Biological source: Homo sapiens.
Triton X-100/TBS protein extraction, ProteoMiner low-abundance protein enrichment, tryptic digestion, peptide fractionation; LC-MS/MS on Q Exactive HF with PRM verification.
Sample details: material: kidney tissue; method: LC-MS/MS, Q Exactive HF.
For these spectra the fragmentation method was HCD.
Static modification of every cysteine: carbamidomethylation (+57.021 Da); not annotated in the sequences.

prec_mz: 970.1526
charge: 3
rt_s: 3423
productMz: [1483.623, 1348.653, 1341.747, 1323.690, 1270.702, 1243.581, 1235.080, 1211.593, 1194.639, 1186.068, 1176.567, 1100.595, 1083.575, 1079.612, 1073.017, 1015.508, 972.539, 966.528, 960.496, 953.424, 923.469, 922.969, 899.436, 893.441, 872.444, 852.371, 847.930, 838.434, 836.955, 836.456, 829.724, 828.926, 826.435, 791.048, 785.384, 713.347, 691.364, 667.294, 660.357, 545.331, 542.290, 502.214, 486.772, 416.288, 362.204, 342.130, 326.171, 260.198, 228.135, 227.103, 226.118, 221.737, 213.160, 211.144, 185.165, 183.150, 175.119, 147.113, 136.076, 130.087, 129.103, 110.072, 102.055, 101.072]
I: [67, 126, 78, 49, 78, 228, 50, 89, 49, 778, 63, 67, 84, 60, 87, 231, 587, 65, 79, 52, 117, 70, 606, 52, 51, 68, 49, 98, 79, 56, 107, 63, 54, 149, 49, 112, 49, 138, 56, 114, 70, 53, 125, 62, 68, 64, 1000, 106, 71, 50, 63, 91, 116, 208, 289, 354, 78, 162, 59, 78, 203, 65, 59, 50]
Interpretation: LVPLDPEN(+0.98)GQTSGEEAGLQPSKDEGVLK (very high, 99%)
Modifications: deamidation on N8 | Elemental formula: C124H202N32O48 | Calculated mass: 2907.4349 Da | Backbone bonds with an ion: 17 of 27 | Taxon: Homo sapiens | Neutral mass: 2907.436 Da | Order not shown by the fragments: L1-V2, P3-L4, P6-E7, G9-Q10, G13-E15, G17-L18, P20-K22, G25-V26
Fragment ions: 326.17 (int(PLD)), 1186.07 (y23^2), 899.44 (y26^3), 972.54 (y9), 183.15 (int(PL-28)), 185.17 (a2), 1015.51 (y20^2), 1243.58 (y24^2), 211.14 (int(PL)), 129.10 (y1-18), 147.11 (y1), 667.29 (int(PLDPEN(+0.98))), 1348.65 (y26^2), 486.77 (y9^2), 923.47 (y18^2+i), 213.16 (b2), 545.33 (y5), 260.20 (y2), 1073.02 (y21^2), 1083.58 (y10-17), 130.09 (y1-17), 1341.75 (y13), 1270.70 (y12), 542.29 (y10-17^2), 922.97 (y18^2), 1100.60 (y10), 342.13 (int(DPE)), 226.12 (int(QP)), 828.93 (y16^2), 416.29 (y4), 102.06 (E immonium), 660.36 (y6), 872.44 (y17^2), 1235.08 (y24-17^2), 101.07 (Q immonium), 227.10 (int(PE))
Likely also present: DKEELEDLKFSLESQK, charge 2, m/z 969.49; its peaks: 362.20 (y3), 502.21 (b4), 691.36 (y6), 838.43 (y7), 966.53 (y8), 1079.61 (y9), 1194.64 (y10), 1323.69 (y11)